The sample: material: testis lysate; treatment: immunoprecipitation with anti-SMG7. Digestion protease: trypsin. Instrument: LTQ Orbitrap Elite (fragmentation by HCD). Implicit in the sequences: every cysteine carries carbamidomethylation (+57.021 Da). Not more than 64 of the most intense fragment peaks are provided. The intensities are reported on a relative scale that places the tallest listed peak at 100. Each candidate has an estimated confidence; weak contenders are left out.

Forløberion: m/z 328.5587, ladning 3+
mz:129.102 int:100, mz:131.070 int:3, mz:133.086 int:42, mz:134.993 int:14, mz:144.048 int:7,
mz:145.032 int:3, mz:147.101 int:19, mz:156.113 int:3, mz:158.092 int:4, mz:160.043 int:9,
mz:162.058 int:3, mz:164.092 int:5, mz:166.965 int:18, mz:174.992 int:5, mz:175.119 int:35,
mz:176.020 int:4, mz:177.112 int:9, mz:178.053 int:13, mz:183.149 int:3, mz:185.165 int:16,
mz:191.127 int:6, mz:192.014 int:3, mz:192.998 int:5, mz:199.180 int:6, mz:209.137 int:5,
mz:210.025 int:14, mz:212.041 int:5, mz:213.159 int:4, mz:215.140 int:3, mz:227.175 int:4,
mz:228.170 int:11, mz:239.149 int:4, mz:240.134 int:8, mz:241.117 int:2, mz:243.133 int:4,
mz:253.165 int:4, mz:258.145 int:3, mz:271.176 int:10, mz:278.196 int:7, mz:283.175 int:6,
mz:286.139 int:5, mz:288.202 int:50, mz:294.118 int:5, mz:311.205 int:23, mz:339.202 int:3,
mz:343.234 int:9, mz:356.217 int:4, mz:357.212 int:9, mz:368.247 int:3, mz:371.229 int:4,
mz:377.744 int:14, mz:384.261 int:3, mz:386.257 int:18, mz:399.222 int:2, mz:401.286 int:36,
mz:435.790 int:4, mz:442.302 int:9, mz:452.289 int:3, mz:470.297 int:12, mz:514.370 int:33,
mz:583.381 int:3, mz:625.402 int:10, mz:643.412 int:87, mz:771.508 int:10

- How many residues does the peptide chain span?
  Its length is 8 residues.

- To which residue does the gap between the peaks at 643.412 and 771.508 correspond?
  The difference is 128.096, which corresponds to lysine (K), residue mass 128.095.

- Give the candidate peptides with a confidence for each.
  IVKEILIR
Confidence: high, 99%
Next best: none found

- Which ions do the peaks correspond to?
  643.412 y5
288.202 y2
401.286 y3
175.119 y1
514.370 y4
386.257 y6++
185.165 a2
377.744 y6-NH3++
470.297 b4
228.170 internal VK
271.176 y2-NH3
625.402 y5-H2O
771.508 y6
357.212 internal VKE
442.302 a4
240.134 internal KE-H2O
199.180 internal IL-CO
371.229 internal KEI
435.790 y7++
356.217 internal EIL
213.159 b2
227.175 internal IL
158.092 y1-NH3
243.133 internal EI
384.261 y3-NH3
339.202 internal VKE-H2O
215.140 internal EI-CO
258.145 internal KE
583.381 b5
452.289 b4-H2O

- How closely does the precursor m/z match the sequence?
  Theoretical m/z 328.5586; mass error +0.4 ppm.